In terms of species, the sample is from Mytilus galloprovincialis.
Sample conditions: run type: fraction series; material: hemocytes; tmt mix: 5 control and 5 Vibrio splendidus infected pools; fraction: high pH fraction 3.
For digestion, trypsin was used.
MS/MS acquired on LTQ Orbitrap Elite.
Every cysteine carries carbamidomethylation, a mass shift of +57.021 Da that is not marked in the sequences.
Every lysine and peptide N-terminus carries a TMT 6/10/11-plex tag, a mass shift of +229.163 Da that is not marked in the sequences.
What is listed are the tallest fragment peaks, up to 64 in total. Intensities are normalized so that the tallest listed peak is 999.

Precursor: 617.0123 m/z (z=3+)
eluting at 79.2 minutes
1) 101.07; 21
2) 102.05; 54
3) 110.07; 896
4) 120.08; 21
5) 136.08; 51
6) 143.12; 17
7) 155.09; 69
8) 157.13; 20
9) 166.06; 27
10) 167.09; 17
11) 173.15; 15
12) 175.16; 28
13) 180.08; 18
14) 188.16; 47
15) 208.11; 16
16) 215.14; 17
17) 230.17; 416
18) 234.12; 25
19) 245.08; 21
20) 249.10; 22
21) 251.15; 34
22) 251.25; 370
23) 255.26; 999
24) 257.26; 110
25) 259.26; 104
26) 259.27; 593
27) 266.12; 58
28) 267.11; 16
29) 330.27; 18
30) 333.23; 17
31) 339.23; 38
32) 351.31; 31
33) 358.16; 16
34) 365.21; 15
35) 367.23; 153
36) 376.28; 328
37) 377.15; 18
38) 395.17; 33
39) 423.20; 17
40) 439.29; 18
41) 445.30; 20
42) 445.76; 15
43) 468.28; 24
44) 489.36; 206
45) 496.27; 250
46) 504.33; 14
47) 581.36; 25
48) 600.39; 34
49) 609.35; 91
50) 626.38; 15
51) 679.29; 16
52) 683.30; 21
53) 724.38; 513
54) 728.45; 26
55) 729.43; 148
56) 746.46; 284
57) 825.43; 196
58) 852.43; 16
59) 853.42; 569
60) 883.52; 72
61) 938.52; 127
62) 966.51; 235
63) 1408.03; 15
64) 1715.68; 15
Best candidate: HEIDELHQEIK (confidence 99%)
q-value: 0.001 | Order not shown by the fragments: Q8-E9
Marked peaks:
110.07 H immonium
853.42 b5
724.38 b4
230.17 whole tag
376.28 y1
746.46 y4
496.27 b2
966.51 b6
489.36 y2
825.43 a5
367.23 b1
729.43 y4-NH3
938.52 a6
609.35 b3
883.52 y5
266.12 internal-HQ
102.05 E immonium
339.23 a1
251.15 internal-LH
600.39 y3-H2O
395.17 internal-HQE
728.45 y4-H2O
581.36 a3
468.28 a2
101.07 Q immonium
245.08 internal-DE
377.15 internal-HQE-H2O
358.16 internal-EID